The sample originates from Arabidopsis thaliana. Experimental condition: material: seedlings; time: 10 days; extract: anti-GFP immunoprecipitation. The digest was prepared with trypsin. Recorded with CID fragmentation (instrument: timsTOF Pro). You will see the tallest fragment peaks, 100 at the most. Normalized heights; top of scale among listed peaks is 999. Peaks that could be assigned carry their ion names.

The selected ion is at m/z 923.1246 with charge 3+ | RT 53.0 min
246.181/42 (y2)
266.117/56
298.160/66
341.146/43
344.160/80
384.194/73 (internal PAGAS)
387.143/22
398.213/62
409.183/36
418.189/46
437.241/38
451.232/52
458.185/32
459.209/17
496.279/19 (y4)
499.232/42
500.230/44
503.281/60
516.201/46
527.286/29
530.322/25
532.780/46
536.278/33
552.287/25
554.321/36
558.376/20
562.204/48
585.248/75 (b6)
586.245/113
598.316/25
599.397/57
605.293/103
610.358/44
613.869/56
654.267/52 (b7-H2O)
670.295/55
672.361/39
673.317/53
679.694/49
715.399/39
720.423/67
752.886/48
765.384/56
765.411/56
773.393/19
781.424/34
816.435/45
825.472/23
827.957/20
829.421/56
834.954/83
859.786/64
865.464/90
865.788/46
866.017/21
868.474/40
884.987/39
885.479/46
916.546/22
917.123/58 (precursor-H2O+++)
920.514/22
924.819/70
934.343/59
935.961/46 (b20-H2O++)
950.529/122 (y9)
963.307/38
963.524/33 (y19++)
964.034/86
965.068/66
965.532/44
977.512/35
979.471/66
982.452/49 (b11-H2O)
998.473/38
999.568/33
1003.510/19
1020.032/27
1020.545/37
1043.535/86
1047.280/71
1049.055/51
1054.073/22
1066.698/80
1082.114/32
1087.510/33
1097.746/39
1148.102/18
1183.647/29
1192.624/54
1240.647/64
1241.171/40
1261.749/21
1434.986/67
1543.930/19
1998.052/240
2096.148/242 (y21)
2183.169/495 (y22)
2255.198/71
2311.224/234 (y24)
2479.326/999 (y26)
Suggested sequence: (+42.01)-MDPAGASVASAIGGEGEKFAVGNIYSVK
Probability: 60%
Alternative assignments: anything else (confidence 40%)